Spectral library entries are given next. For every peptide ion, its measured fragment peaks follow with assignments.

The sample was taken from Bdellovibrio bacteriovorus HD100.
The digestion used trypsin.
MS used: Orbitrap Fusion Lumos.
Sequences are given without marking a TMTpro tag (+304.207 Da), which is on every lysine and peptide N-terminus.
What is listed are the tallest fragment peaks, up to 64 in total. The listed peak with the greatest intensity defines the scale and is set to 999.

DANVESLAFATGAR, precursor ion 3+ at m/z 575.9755
```
159.113|32
187.107|23
199.071|50
201.123|26
226.810|24
226.826|119
230.077|72
230.169|30
233.181|26
243.133|24
245.669|23
259.666|33
298.139|21
305.214|35 (intact tag)
312.155|20
316.688|63
330.187|23
352.698|35
362.236|36
365.688|32
374.202|161
388.287|26
404.225|39 (y_4)
408.233|28
419.258|169
420.242|29 (b_1)
430.744|35
451.320|473
475.261|56 (y_5)
490.331|40
491.279|43 (b_2)
518.326|266
538.778|11
549.388|14
550.388|668
605.320|249 (b_3)
622.330|125 (y_6)
632.368|123
649.456|51
693.367|128 (y_7)
704.389|80 (b_4)
730.368|23
736.488|123
745.469|11
746.391|32
747.395|999
805.436|11 (a_5)
806.448|20 (y_8)
832.490|12
833.434|27 (b_5)
860.478|103
865.533|32
893.482|74 (y_9)
902.452|75 (b_6-H2O)
920.464|32 (b_6)
989.517|36
1022.527|19 (y_10)
1058.543|140
1076.556|22
```
Reliability: 0.99